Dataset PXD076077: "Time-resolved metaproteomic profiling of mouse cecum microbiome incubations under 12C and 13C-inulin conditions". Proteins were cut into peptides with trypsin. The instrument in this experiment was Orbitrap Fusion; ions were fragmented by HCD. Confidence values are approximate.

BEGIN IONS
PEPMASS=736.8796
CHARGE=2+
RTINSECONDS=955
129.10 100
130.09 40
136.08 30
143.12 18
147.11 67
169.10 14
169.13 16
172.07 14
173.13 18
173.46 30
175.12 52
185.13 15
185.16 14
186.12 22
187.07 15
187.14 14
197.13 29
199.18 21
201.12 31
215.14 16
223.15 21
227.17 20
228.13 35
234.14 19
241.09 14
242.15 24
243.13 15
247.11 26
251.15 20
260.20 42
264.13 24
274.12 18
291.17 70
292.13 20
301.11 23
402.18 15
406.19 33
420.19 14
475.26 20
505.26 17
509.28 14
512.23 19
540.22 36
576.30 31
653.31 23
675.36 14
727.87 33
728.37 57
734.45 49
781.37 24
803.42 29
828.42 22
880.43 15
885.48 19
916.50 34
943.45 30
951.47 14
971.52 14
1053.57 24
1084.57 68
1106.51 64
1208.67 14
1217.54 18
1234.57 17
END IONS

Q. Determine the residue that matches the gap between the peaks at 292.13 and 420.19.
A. Taking the difference yields 128.06, in agreement with glutamine (Q), residue mass 128.06.

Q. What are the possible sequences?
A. QYQHIQVAVDGSK
Conf.: firm
Could also be: none

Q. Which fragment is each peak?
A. 129.10 y1-H2O; 130.09 y1-NH3; 136.08 immonium Y; 147.11 y1; 223.15 int HI-CO; 228.13 int QV; 234.14 y2; 242.15 int IQ; 251.15 int HI; 264.13 a2; 274.12 b2-H2O; 291.17 y3; 292.13 b2; 402.18 b3-H2O; 406.19 y4; 420.19 b3; 505.26 y5; 540.22 b4-NH3; 576.30 y6; 653.31 b5-NH3; 675.36 y7; 727.87 precursor-H2O++; 728.37 precursor-NH3++; 781.37 b6-NH3; 803.42 y8; 880.43 b7-NH3; 916.50 y9; 951.47 b8-NH3; 1053.57 y10

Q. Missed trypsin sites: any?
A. Zero.

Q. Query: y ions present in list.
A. y1, y2, y3, y4, y5, y6, y7, y8, y9 and y10.

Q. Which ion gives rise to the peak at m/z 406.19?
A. Peak m/z 406.19 -> y4: the last 4 residues (DGSK), charge 1+.

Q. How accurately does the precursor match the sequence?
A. The m/z calculates to 736.8782, so the error is +1.8 ppm.